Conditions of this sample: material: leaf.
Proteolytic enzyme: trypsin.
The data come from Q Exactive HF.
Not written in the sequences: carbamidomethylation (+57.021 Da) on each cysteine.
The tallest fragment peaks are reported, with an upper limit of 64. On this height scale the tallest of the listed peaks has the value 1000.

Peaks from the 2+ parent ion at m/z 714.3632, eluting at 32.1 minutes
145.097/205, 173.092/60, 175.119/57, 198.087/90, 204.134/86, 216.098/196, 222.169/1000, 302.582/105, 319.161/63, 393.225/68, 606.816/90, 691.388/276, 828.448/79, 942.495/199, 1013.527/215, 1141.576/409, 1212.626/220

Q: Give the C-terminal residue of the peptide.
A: R, arginine.

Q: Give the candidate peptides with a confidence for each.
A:
1. NTAGAANHQAVAFR (confidence 0.99)

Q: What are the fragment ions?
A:
175.12 y1
393.23 y3
691.39 y6
828.45 y7
942.50 y8
1013.53 y9
1212.63 y12
606.82 y12^2+
216.10 b2
198.09 b2-18
145.10 TA-28 internal
173.09 TA internal

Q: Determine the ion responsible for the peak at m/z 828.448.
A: For m/z 828.448, the assignment is y7: the last 7 residues (HQAVAFR), charge 1+.

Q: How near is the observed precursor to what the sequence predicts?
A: Referenced to the computed m/z of 714.3606, the error is +3.7 ppm.

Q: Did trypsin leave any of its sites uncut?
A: No missed sites.